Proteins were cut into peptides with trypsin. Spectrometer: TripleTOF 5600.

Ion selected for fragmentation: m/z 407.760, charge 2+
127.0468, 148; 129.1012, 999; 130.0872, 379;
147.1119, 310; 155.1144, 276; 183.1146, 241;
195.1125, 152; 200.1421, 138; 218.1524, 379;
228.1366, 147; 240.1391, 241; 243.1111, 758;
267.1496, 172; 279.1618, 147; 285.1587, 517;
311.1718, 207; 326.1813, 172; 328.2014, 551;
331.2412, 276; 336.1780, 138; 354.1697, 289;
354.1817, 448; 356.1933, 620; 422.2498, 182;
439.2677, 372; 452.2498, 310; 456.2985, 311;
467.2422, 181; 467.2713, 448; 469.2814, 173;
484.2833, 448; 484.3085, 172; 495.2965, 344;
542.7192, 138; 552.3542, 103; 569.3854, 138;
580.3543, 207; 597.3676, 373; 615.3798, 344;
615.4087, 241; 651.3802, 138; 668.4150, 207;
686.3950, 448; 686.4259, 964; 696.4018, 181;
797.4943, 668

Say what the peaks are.
- 147.1119: y1
- 218.1524: y2
- 615.3798: y6
- 686.4259: y7
- 200.1421: b2
- 484.2833: b5
- 597.3676: b6
- 668.4150: b7
- 129.1012: y1-18
- 130.0872: y1-17
- 183.1146: b2-17
- 354.1817: b4-17
- 580.3543: b6-17
- 651.3802: b7-17
- 243.1111: AGN internal
- 285.1587: GNL internal
- 356.1933: AGNL internal

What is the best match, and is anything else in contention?
KAGNLIAK [0.98]

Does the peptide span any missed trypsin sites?
The missed-cleavage count is 1, with no cut after K1.